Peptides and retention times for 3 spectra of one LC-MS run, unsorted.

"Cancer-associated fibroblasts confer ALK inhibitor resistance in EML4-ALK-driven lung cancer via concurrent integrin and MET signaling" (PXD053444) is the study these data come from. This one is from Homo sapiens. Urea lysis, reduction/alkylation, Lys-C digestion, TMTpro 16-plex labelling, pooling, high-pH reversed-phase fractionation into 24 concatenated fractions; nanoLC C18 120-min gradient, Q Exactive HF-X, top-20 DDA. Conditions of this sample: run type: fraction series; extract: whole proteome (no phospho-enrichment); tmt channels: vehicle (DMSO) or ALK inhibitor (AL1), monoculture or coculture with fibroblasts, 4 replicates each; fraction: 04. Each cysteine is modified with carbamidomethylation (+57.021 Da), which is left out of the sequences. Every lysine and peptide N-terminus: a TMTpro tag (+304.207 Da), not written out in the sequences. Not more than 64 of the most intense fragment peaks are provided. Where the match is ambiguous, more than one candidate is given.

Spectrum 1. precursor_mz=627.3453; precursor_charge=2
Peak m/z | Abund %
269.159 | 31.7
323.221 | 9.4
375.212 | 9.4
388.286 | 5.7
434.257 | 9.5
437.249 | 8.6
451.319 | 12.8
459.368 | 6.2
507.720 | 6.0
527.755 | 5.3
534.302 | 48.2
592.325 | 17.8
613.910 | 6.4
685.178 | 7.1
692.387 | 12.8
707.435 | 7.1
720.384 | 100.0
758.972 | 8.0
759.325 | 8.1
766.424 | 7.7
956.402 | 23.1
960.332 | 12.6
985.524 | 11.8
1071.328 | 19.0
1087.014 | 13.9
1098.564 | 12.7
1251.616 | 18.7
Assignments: 720.384 -> b4 | 534.302 -> y5 | 269.159 -> y2 | 592.325 -> b3 | 692.387 -> a4 | 985.524 -> b7 | 434.257 -> b1 | 437.249 -> y4
Top candidate: ESAQPPAHL
Reliability: very high, 98%
Elution time: 36.4 minutes

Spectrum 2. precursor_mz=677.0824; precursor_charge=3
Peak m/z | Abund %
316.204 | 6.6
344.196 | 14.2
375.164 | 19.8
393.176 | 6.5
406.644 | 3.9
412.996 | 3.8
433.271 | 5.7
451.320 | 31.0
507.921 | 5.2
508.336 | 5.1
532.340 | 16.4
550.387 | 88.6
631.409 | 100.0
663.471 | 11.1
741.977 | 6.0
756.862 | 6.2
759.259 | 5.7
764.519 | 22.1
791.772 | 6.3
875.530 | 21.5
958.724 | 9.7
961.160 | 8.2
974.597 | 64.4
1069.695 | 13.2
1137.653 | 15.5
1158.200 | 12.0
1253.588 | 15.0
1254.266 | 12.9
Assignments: 631.409 -> b3 | 550.387 -> y2 | 974.597 -> b6 | 451.320 -> y1 | 764.519 -> y4 | 875.530 -> b5 | 375.164 -> internal YQT-H2O | 532.340 -> b2 | 1137.653 -> b7 | 344.196 -> internal VPF | 663.471 -> y3 | 393.176 -> internal YQT | 433.271 -> b1
Top candidate: QVVPFVYQTIVK
Reliability: very high, 99%
Elution time: 70.2 minutes

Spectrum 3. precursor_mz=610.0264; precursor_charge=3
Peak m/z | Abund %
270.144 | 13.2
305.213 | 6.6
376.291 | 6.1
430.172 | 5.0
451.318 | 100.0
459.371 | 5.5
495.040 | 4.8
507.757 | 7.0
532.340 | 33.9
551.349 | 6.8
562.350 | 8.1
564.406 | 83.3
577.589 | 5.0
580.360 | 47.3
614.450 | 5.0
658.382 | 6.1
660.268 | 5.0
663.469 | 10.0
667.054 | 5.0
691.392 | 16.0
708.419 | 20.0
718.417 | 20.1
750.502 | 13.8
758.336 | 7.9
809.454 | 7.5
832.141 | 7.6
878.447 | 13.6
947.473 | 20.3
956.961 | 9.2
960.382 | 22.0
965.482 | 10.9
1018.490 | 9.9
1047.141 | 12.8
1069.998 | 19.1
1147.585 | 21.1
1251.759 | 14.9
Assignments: 451.318 -> y1 | 564.406 -> y2 | 532.340 -> b2 | 1147.585 -> b7-H2O | 947.473 -> b5-H2O | 718.417 -> b3 | 750.502 -> y4 | 878.447 -> b4 | 965.482 -> b5 | 663.469 -> y3 | 305.213 -> tag ion | 376.291 -> a1
Top candidate: VQWCSLSVIK
Reliability: very high, 99%
Elution time: 65.6 minutes